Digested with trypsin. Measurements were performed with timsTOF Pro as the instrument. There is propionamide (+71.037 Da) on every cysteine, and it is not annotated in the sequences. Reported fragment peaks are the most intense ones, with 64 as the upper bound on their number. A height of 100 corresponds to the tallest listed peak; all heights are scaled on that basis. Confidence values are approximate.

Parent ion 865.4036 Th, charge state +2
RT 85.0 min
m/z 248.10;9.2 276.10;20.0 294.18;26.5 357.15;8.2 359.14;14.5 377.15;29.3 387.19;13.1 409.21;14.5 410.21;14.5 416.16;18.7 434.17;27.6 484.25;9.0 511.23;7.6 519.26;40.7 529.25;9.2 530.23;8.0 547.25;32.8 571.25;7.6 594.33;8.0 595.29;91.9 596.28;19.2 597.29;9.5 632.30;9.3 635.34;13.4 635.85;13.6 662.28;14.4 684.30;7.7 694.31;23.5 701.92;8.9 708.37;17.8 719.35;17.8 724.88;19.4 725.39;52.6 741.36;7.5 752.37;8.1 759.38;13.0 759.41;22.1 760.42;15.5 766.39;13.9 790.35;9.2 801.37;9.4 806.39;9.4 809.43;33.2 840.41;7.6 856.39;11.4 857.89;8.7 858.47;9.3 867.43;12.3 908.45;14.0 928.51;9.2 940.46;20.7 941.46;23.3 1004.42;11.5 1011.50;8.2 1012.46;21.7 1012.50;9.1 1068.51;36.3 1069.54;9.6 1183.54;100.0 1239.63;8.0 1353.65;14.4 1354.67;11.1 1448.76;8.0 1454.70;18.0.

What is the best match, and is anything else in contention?
CTTGIDGAMTIWDFK 99%

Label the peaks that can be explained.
{"y2": 294.18, "y3": 409.21, "y4": 595.29, "y5": 708.37, "y6": 809.43, "y7": 940.46, "y8": 1011.50, "y9": 1068.51, "y10": 1183.54, "y12": 1353.65, "y13": 1454.70, "b2": 276.10, "b3": 377.15, "b4": 434.17, "b5": 547.25, "b6": 662.28, "b8": 790.35, "y13-NH3²⁺": 719.35, "b3-H2O": 359.14, "b4-H2O": 416.16, "b5-H2O": 529.25, "b10-H2O": 1004.42, "a2": 248.10, "a5": 519.26, "precursor-H2O²⁺": 856.39, "y7+i": 941.46, "y8+i": 1012.50}

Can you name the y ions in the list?
y2, y3, y4, y5, y6, y7, y8, y9, y10, y12 and y13.

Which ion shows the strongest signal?
The ion observed at m/z 1183.54 is y10. It represents the last 10 residues (DGAMTIWDFK), charge 1+.

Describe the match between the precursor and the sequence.
With a calculated m/z of 865.3998, the error comes to +4.3 ppm.